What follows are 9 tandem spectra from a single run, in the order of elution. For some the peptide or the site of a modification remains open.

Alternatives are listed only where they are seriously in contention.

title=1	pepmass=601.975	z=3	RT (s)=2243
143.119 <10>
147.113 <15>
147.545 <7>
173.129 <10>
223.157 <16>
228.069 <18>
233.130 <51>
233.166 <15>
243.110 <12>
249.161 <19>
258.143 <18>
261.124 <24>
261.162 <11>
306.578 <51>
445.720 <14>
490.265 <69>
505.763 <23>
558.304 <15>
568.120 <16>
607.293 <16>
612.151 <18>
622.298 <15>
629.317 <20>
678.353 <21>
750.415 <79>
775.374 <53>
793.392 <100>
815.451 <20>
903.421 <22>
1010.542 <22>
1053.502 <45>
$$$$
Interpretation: LDRGYTSPYFITNQK at M+1 (good, 90%)
Ions assigned: 793.392 b7, 750.415 y6, 490.265 y4, 775.374 b7-H2O, 233.130 internal-PY-CO, 1053.502 b9, 261.124 internal-PY, 505.763 y8²⁺, 1010.542 y8, 258.143 y2-NH3, 147.113 y1, 233.166 internal-FI-CO, 445.720 b8²⁺, 243.110 internal-NQ, 261.162 internal-FI

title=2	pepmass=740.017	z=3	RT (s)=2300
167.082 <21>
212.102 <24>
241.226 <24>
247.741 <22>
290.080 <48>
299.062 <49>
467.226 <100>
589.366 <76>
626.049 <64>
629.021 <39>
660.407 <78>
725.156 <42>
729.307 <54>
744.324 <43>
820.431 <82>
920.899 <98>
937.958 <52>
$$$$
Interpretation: unassigned

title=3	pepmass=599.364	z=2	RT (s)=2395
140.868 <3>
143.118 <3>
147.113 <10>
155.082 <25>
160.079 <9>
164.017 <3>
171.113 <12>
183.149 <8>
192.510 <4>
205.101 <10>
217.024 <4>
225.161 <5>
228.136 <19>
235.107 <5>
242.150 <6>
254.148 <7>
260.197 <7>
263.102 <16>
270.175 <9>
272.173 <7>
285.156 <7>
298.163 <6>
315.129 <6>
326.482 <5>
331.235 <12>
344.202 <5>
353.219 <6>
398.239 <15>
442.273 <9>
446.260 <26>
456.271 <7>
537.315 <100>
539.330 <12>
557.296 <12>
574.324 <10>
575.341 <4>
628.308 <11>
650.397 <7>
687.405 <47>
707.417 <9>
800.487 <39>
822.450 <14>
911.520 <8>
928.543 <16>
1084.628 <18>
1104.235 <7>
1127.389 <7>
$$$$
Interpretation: IGVQIIQN[Deamidated]ALK (firm, 99%)
Ions assigned: 687.405 y6, 800.487 y7, 446.260 y4, 228.136 internal-VQ, 1084.628 y10, 928.543 y8, 398.239 b4, 171.113 b2, 331.235 y3, 557.296 y5-NH3, 574.324 y5, 147.113 y1, 911.520 y8-NH3, 285.156 internal-GVQ, 260.197 y2, 315.129 internal-QN[Deamidated]A, 242.150 internal-QI, 344.202 y6²⁺, 143.118 a2

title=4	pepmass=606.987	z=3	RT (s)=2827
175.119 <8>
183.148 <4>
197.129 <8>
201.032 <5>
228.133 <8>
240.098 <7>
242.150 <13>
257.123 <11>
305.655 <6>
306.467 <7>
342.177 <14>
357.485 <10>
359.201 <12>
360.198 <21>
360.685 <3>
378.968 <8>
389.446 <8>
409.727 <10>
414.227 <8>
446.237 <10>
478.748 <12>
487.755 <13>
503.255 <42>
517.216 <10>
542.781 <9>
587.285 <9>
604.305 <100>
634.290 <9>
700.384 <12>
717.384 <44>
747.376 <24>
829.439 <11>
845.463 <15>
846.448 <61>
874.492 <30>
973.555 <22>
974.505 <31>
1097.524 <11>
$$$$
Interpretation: not identified

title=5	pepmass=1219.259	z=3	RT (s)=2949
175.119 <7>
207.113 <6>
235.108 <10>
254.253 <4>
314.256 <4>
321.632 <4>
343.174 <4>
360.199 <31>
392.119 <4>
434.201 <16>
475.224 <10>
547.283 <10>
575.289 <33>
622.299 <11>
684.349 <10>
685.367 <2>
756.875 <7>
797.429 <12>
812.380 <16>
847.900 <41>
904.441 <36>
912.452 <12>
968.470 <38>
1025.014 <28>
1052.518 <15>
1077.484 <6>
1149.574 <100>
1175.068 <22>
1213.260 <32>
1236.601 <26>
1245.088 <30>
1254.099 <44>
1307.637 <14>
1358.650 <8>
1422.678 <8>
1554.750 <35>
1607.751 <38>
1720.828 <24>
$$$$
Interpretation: AYAQIHLDDMTVHQALQLGQDASPPYGIFN[Deamidated]GQR (firm, 98%)
Ions assigned: 1149.574 y10, 1254.099 b23²⁺, 847.900 b15²⁺, 968.470 b17²⁺, 1607.751 y15, 904.441 b16²⁺, 575.289 y10²⁺, 1213.260 parent-H2O³⁺, 360.199 y3, 1245.088 b23-H2O²⁺, 1025.014 b18²⁺, 1236.601 y11, 1720.828 y16, 1175.068 b21²⁺, 812.380 b14²⁺, 434.201 b4, 1052.518 y9, 1307.637 y12, 912.452 b8, 797.429 b7, 622.299 y5, 684.349 b6, 475.224 y4, 235.108 b2, 547.283 b5, 1422.678 y13, 1358.650 b12, 175.119 y1, 207.113 a2, 343.174 y3-NH3

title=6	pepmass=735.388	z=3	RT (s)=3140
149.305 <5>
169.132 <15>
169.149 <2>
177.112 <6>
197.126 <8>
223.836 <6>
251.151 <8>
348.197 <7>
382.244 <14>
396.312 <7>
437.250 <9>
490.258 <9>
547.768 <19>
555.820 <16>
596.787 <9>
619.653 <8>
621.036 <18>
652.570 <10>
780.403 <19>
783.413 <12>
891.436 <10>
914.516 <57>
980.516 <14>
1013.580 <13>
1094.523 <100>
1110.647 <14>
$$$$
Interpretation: VLDHPAFQADPVGSIFQHLL (good, 90%)
Ions assigned: 1094.523 b10, 914.516 y8, 780.403 b7, 547.768 b10²⁺, 555.820 y10²⁺, 382.244 y3, 1110.647 y10, 1013.580 y9, 891.436 b8-NH3, 490.258 b9²⁺, 251.151 internal-HL

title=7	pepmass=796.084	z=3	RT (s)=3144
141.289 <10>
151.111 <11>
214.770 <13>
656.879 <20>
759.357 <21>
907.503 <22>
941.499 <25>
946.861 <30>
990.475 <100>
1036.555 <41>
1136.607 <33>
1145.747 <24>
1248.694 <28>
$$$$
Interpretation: KGNLFVTFEVLFPSSLTDDQK at M+1 (tentative, 60%)
Ions assigned: 990.475 y9, 1036.555 b9, 1248.694 b11, 907.503 b8

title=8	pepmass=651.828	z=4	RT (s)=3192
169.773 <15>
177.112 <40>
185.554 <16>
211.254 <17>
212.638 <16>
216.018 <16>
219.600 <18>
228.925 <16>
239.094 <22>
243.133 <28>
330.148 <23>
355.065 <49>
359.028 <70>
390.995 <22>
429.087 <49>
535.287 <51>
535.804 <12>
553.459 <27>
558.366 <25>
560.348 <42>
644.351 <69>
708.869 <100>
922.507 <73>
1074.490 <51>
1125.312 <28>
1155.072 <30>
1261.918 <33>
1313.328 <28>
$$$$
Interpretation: IPHGFYETEIEAFFSQFGTVKR at M+1 (good, 90%)
Ions assigned: 708.869 y12²⁺, 922.507 y8, 644.351 y11²⁺, 535.287 y9²⁺, 1074.490 b9, 560.348 y5

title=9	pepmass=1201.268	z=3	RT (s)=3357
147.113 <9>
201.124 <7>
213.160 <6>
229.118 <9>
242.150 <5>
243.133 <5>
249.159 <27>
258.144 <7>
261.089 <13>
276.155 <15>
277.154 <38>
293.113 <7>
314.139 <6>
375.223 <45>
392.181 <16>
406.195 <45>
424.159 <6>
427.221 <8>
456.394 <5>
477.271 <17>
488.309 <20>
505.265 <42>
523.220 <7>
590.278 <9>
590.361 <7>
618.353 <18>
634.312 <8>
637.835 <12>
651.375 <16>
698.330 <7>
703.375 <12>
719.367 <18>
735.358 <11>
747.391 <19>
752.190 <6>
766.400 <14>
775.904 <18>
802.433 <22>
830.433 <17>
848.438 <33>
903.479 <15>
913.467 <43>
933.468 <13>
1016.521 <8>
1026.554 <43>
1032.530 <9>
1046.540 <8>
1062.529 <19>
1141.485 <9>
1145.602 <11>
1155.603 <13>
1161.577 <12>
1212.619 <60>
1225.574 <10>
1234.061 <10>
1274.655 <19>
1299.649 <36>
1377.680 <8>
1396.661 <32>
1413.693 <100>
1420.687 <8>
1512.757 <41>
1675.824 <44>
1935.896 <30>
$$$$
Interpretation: LYEVIETPTDIYLVM[Oxidation]EYVNSGELFDYIVEK at M+1 (good, 90%)
Ions assigned: 1413.693 y12, 1212.619 y10, 406.195 b3, 375.223 y3, 1675.824 y14, 913.467 y7, 1026.554 y8, 505.265 b4, 1512.757 y13, 277.154 b2, 1299.649 y11, 848.438 b7, 1396.661 y12-NH3, 249.159 a2, 488.309 y4, 1274.655 b11, 747.391 b6, 618.353 b5, 477.271 a4, 830.433 b7-H2O, 651.375 y5, 392.181 internal-YEV, 276.155 y2, 766.400 y6, 1155.603 y9, 1161.577 b10, 229.118 internal-EV, 147.113 y1, 427.221 internal-PTDI, 1046.540 b9, 201.124 internal-EV-CO, 258.144 y2-H2O, 293.113 internal-YE, 213.160 internal-VI, 243.133 internal-IE

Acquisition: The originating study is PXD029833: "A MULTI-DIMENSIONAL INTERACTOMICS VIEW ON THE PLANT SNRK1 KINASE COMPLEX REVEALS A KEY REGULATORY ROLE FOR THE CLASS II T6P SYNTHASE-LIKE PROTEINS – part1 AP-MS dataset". This sample is of Arabidopsis thaliana origin. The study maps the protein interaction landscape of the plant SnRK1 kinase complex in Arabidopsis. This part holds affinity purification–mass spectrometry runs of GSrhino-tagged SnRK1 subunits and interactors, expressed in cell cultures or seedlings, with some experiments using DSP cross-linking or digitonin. Enzyme used for proteolysis: trypsin.